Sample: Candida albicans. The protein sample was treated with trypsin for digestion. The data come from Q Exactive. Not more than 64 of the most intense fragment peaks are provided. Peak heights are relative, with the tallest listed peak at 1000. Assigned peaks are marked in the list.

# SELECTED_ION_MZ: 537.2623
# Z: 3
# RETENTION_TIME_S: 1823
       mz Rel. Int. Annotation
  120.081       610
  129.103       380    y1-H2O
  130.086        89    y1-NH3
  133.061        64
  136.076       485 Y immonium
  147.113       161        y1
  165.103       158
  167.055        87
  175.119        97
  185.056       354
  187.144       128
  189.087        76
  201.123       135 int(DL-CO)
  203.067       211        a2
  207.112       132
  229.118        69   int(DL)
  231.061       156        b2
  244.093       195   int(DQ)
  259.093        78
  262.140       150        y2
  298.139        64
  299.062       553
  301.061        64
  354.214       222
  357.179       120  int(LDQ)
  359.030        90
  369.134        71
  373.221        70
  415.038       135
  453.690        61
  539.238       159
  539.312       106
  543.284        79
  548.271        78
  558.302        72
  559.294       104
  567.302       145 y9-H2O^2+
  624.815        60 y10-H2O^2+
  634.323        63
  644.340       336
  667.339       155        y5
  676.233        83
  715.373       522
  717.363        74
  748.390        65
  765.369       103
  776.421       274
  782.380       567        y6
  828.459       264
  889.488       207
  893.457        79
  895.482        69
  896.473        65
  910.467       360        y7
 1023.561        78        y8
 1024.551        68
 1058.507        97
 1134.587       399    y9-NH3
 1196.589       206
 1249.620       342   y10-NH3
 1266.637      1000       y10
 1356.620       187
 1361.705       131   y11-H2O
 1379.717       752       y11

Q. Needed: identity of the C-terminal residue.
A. Lysine, i.e. K.

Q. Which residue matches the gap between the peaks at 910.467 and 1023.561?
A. That is a gap of 113.094, so it matches leucine or isoleucine (L/I) (residue mass 113.084).

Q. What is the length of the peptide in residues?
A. A total of 13 residues.

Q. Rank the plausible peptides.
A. DDLDQIKDKYNDK
Probability correct: 0.99

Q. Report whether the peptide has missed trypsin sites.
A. 2, namely after K7 and K9.

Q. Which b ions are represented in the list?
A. b2.

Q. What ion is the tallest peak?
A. The peak at m/z 1266.637 is the ion y10, which here means the last 10 residues (DQIKDKYNDK), charge 1+.